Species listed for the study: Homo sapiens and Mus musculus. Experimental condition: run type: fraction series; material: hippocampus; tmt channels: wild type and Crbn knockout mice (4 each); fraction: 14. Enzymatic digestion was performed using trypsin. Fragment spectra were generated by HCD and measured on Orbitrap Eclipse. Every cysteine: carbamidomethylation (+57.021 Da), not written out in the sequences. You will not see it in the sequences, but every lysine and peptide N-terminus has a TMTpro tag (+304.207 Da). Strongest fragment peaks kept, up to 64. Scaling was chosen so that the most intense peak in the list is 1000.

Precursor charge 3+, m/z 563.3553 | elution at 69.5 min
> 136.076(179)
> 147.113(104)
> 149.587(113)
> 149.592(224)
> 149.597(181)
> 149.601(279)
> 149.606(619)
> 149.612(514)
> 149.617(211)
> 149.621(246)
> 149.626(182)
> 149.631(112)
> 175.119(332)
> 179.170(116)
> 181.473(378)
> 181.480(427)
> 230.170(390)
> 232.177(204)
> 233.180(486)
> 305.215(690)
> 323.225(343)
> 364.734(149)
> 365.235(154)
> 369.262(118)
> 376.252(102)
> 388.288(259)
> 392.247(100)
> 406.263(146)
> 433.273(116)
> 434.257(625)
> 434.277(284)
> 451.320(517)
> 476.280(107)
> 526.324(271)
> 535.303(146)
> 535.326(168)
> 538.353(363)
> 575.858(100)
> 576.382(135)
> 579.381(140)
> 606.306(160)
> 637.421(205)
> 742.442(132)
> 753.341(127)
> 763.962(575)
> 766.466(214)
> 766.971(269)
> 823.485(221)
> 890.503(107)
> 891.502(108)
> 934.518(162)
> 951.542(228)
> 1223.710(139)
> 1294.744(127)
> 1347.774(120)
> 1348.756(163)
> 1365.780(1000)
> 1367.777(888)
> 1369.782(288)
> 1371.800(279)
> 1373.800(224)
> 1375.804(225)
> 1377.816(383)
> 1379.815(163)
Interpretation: KQGEVSK
Match probability: 0.90
Modified residues: only the fixed ones
Formula: C56[13C]21H133N13[15N]6O21
Mass error: -0.6 ppm
Bonds covered: 6 of 6
Neutral mass: 1687.044 Da
Order taken from the database: none
Interpreted peaks: 451.320 [y1] | 538.353 [y2] | 637.421 [y3] | 766.466 [y4] | 823.485 [y5] | 951.542 [y6] | 476.280 [y6^2] | 369.262 [b1^2] | 526.324 [b4^2] | 575.858 [b5^2] | 934.518 [y6-NH3] | 305.215 [tag ion]